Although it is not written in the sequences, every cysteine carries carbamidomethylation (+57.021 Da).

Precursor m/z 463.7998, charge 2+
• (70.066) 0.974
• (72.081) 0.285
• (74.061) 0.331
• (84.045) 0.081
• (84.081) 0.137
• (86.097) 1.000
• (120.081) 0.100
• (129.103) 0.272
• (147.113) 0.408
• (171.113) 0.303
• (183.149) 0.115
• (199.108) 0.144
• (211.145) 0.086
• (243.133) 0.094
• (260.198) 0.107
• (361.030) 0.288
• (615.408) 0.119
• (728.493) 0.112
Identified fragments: y1 +K 147.11; y2 +L 260.20; y5 +ELL 615.41; y6 +L 728.49; b2 +TP 199.11; y1-H2O 129.10; a1 74.06; a2 171.11; internal PL-CO 183.15; internal PL 211.15; internal LE 243.13; Imm-P 70.07; Imm-E-H2O 84.05; Imm-K-NH3 84.08; Imm-L/I 86.10
Candidate peptides:
1) TPLELLLK [high]
Modified residues: none; Molecular formula: C44H79N9O12; Theoretical neutral mass: 925.5848 Da; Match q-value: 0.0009

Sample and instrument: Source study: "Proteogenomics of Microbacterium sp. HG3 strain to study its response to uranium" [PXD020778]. The biological material was derived from Microbacterium sp. Experimental condition: strain: HG3. The protease used was trypsin. The spectra were recorded on Q Exactive HF.